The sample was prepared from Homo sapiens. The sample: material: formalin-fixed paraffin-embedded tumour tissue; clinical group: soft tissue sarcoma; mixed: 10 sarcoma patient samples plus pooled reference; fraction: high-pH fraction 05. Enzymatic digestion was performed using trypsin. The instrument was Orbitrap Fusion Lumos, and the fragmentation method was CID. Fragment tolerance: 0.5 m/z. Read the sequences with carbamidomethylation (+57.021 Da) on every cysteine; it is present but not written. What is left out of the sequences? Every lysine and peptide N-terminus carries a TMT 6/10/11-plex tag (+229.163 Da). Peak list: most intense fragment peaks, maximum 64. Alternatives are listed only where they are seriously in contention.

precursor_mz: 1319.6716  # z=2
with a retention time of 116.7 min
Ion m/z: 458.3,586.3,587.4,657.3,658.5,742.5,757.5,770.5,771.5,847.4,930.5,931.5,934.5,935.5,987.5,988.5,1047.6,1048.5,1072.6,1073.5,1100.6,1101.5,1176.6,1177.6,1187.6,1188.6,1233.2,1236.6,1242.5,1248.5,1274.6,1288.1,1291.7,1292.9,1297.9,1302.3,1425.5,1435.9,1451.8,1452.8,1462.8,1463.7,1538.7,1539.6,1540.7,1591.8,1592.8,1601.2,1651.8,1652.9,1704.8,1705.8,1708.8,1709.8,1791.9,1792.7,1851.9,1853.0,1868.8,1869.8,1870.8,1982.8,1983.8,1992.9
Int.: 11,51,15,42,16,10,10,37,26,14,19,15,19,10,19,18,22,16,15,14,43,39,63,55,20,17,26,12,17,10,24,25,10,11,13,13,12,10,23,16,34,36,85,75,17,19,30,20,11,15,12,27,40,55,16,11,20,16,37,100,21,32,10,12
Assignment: DLQAICGISCDELSSMVLELR
How sure: 0.99
Calculated mass: 2637.3015 Da; Mass error: +10.3 ppm; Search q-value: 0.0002; Protein: Thrombospondin-1 (THBS1, P07996); Location: 265-285; Neutral mass: 2637.329 Da; Order not fixed by the main ion series: D1-L2, S15-R21
Annotation: 1538.7 (y13+) | 1539.6 (y13+ M+1) | 1176.6 (y10+) | 1177.6 (y10+ M+1) | 586.3 (b3+) | 1100.6 (b8+) | 657.3 (b4+) | 1708.8 (y15+) | 1868.8 (y16+) | 770.5 (b5+) | 1463.7 (b11+ M+1) | 1462.8 (b11+) | 1274.6 (y11-NH3+) | 1451.8 (y12+) | 1047.6 (y9+) | 1187.6 (b9+) | 1851.9 (y16-NH3+) | 930.5 (b6+) | 987.5 (b7+) | 934.5 (y8+) | 1591.8 (b12+) | 1188.6 (b9+ M+1) | 658.5 (b4+ M+1) | 1452.8 (y12+ M+1) | 1791.9 (b14+) | 1853.0 (y16-NH3+ M+1) | 1048.5 (y9+ M+1) | 587.4 (b3+ M+1) | 1072.6 (a8+) | 931.5 (b6+ M+1) | 847.4 (y7+) | 1704.8 (b13+) | 1992.9 (b16-NH3+) | 1792.7 (b14+ M+1) | 1651.8 (y14+) | 458.3 (b2+) | 1291.7 (y11+) | 935.5 (y8+ M+1)